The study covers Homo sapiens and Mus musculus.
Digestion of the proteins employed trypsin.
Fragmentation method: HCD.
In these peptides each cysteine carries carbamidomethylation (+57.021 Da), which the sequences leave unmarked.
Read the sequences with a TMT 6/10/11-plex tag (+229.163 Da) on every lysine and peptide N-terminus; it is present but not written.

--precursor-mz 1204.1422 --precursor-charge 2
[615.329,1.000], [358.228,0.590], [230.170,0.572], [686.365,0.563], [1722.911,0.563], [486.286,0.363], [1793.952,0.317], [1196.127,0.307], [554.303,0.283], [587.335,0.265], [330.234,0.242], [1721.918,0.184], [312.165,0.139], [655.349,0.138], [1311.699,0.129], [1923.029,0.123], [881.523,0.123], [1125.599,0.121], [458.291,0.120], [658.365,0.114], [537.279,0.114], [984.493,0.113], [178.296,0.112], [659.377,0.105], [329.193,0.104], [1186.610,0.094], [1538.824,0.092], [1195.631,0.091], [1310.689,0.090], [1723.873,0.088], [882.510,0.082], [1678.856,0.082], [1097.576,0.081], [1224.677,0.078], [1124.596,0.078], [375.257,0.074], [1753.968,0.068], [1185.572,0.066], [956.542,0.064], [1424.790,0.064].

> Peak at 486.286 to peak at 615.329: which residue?
Observed difference: 129.043. Matching residue: glutamate (E). Residue mass: 129.043.

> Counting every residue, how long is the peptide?
20 residues in total.

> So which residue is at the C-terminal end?
R = arginine.

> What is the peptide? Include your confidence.
1. QQEAPSNLSVNELLTPQGPR - 99%

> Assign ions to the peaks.
tag ion at 230.170 | y(3)-NH3+ at 312.165 | y(3)+ at 329.193 | a(1)+ at 330.234 | b(1)+ at 358.228 | a(2)+ at 458.291 | b(2)+ at 486.286 | y(5)-NH3+ at 537.279 | y(5)+ at 554.303 | a(3)+ at 587.335 | b(3)+ at 615.329 | y(6)+ at 655.349 | b(4)+ at 686.365 | y(8)+ at 881.523 | b(7)+ at 984.493 | b(8)+ at 1097.576 | y(10)+ at 1124.596 | precursor-NH3++ at 1195.631 | y(16)+ at 1721.918